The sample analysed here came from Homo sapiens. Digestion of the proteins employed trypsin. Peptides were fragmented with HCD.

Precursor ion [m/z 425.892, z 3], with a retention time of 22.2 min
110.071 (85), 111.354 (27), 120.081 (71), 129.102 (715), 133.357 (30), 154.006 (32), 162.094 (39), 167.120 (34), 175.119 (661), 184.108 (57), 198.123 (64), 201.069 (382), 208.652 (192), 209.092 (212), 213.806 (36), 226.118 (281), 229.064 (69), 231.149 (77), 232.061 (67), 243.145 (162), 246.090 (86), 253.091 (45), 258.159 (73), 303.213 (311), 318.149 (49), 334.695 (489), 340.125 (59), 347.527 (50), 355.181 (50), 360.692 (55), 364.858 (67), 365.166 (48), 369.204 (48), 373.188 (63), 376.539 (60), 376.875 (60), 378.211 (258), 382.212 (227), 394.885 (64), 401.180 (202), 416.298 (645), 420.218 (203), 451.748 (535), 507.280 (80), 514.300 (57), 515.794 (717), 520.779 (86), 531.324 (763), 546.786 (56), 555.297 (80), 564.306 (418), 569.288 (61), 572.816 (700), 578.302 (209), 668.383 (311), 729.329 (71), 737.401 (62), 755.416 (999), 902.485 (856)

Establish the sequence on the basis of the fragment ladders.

For precursor m/z 425.892 and charge 3+: neutral mass 1274.654 Da.

We read the y series from the C-terminus, starting from water plus a proton (19.018):
y1 175.119: +156.101 = R
y2 303.213: +128.094 = K
y3 416.298: +113.085 = L/I
y4 531.324: +115.026 = D
y5 668.383: +137.059 = H
y6 755.416: +87.033 = S
y7 902.485: +147.069 = F
Subtract the last y ion from the whole peptide (MH+): 373.18 = residues not identified by this step

What the steps support is [373.18 Da]FSHDLKR; they leave the rest open. I and L are not distinguished.

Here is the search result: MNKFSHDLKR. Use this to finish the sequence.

373.18 = MNK (calculated 373.178)
Peptide mass: 1274.655 Da (calculated).

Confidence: 99%
Peak annotations:
y6 755.416
y7 902.485
y4 531.324
y8++ 515.794
y9++ 572.816
y1 175.119
y3 416.298
y7++ 451.748
y5++ 334.695
y9-NH3++ 564.306
y5 668.383
y2 303.213
y6++ 378.211
y9+++ 382.212
parent-NH3+++ 420.218
y3++ 208.652
int(NK) 243.145
b2 246.090
imm. H 110.071
y8-NH3++ 507.280
imm. F 120.081
b2-NH3 229.064
y6-H2O 737.401
int(SHD) 340.125
y4-NH3 514.300
y6-H2O++ 369.204
int(HD) 253.091